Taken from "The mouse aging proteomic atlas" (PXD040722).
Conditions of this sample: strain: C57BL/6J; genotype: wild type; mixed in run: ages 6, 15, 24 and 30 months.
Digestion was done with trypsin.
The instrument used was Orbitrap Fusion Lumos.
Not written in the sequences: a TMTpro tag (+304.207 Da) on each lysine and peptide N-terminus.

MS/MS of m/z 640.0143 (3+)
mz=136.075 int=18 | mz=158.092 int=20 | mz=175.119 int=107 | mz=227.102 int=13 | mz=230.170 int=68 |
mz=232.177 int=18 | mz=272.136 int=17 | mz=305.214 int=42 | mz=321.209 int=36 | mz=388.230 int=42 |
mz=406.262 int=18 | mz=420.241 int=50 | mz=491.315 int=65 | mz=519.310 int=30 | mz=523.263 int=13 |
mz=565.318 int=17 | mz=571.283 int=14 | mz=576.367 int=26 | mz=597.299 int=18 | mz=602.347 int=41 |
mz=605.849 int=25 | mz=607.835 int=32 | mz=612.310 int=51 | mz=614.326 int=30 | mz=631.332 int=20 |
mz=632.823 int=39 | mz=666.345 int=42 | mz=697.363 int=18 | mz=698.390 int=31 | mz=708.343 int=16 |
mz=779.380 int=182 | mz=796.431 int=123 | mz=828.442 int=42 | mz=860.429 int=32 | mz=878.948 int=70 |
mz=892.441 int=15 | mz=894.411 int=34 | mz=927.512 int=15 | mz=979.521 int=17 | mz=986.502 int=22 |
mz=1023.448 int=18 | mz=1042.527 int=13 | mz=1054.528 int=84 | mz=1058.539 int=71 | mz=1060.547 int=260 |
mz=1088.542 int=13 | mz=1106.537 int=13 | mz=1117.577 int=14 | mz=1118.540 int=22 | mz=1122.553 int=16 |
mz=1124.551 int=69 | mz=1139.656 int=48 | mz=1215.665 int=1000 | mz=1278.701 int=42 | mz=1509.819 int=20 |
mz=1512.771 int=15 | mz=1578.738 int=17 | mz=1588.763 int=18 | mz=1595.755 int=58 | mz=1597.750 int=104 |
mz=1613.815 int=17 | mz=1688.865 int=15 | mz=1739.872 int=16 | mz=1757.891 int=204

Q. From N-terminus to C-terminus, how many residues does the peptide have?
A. The peptide has 12 residues.

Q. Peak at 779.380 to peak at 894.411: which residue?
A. They sit 115.031 apart, and that matches aspartate (D) (residue mass 115.027).

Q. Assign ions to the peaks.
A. 175.119: y1 +R; 523.263: y4 +NYA; 708.343: y6 +AN; 779.380: y7 +A; 894.411: y8 +D; 1023.448: y9 +E; 1512.771: y11 +GK; 406.262: b1 +T; 1139.656: b5; 605.849: b6 2+ +A; 698.390: b8 2+ +AN; 1509.819: b9 +N; 158.092: y1-NH3; 136.075: Imm-Y; 305.214: intact tag

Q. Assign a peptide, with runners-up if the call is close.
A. TGKEDAANNYAR (99%)